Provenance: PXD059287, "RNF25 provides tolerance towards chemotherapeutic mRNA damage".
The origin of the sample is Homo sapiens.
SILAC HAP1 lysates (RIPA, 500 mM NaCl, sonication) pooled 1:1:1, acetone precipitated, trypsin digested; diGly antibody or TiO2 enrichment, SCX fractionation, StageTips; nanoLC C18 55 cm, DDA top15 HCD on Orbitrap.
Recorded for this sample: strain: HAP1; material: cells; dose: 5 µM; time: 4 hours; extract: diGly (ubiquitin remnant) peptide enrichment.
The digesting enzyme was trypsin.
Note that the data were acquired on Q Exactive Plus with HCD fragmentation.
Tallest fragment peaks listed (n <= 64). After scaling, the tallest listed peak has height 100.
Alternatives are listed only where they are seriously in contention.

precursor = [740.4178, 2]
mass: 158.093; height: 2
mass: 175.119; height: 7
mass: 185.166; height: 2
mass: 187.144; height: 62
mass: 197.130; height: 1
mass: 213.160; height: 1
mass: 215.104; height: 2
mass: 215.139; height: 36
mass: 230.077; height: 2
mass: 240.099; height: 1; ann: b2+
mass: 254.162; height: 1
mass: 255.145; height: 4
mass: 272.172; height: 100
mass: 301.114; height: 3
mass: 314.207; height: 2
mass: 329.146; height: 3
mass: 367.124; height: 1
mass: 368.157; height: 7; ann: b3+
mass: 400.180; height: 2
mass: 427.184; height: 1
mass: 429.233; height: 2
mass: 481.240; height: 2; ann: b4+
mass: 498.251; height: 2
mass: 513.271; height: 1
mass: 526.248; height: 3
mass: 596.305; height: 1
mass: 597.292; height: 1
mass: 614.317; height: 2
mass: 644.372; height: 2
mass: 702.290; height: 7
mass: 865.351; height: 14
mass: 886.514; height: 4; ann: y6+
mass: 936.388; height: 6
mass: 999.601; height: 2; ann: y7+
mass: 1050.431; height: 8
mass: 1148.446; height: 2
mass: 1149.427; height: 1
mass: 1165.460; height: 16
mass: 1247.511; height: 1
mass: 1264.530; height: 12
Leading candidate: (pyro)-QQQLLKLQQQK(gg)
How sure: 60%
Alternative assignments: (pyro)-QQQLLK(gg)LQQQK (30%)
Localization is not certain.
Observed mass: 1478.821 Da